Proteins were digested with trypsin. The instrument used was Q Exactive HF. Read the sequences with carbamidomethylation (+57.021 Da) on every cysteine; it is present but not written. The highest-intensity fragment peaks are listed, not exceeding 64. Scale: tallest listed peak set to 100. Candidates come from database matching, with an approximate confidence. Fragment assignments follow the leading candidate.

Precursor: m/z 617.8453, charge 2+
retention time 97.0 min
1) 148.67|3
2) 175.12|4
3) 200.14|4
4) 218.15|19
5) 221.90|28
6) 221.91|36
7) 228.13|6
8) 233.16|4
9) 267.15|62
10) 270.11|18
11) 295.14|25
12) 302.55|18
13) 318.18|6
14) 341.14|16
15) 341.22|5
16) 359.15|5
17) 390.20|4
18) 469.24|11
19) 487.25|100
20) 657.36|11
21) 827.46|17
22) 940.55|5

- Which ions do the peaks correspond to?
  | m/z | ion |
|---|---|
| 200.14 | y2-H2O |
| 218.15 | y2 |
| 228.13 | internal GIG |
| 267.15 | a2 |
| 270.11 | internal PGD |
| 295.14 | b2 |
| 318.18 | internal FLG |
| 341.14 | internal PGDA |
| 341.22 | internal LGIG |
| 390.20 | y4 |
| 469.24 | y5-H2O |
| 487.25 | y5 |
| 657.36 | y7 |
| 827.46 | y9 |
| 940.55 | y10 |

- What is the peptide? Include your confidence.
  FFLGIGIPGDAK (99%)

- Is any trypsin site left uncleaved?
  It has none.

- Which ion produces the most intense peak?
  That's y5 at m/z 487.25, in other words the last 5 residues (PGDAK), charge 1+.